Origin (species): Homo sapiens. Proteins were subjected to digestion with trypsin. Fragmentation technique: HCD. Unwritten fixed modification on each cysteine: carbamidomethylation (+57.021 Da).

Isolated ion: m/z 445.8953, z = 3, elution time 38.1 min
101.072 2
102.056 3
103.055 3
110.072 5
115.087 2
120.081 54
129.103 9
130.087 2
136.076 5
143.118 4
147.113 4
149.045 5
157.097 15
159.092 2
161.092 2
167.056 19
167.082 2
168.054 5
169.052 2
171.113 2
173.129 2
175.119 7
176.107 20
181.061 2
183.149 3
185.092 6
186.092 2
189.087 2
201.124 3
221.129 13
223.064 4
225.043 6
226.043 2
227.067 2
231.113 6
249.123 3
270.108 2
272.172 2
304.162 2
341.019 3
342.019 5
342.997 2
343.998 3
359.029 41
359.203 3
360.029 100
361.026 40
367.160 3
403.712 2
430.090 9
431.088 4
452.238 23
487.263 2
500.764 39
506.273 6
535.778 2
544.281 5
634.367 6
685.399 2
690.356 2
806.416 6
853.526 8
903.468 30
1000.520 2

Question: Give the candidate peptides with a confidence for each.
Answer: FTSPPGDKFSPR, probability 99%

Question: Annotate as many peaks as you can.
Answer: 120.081 -> imm F | 175.119 -> y1 | 221.129 -> a2 | 231.113 -> b2-H2O | 249.123 -> b2 | 270.108 -> internal-PGD | 272.172 -> y2 | 359.203 -> y3 | 367.160 -> internal-PPGD | 403.712 -> y7^2 | 452.238 -> y8^2 | 500.764 -> y9^2 | 506.273 -> y4 | 544.281 -> y10^2 | 634.367 -> y5 | 806.416 -> y7 | 903.468 -> y8 | 1000.520 -> y9

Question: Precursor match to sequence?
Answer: Taking 445.8946 as the calculated m/z, the error equals +1.6 ppm.

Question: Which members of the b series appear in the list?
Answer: b2.